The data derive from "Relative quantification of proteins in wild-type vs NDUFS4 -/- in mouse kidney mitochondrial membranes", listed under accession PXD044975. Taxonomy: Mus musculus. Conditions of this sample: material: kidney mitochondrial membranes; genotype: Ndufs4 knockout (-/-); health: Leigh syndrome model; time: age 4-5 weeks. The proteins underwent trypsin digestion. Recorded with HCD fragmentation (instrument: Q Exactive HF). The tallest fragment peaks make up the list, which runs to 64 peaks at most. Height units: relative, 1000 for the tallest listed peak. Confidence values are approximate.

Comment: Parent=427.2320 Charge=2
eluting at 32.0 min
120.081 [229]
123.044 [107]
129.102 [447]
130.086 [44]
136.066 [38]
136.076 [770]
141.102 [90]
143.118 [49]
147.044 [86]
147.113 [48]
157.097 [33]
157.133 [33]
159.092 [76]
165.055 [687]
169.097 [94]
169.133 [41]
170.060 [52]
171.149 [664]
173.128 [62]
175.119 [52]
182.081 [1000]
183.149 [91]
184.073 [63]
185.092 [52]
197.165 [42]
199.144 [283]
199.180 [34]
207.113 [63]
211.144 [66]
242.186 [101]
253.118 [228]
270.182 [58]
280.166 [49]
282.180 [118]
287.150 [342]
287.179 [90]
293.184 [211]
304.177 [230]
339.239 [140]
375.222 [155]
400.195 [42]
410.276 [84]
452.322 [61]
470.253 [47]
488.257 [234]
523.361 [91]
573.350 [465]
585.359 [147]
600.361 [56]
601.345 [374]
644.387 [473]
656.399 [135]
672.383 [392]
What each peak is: 120.081 F immonium, 136.076 Y immonium, 182.081 y1, 253.118 y2, 287.150 b2-NH3, 304.177 b2, 470.253 b4-H2O, 488.257 b4, 573.350 a5, 601.345 b5, 644.387 a6, 672.383 b6
Proposed sequence: FRPSIAY (0.90)
PTMs: none
Precursor error: +0.1 ppm
Intensity explained: 49%
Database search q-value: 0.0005
Protein: Isochorismatase domain-containing protein 2A (Isoc2a, P85094)
Neutral mass: 852.449 Da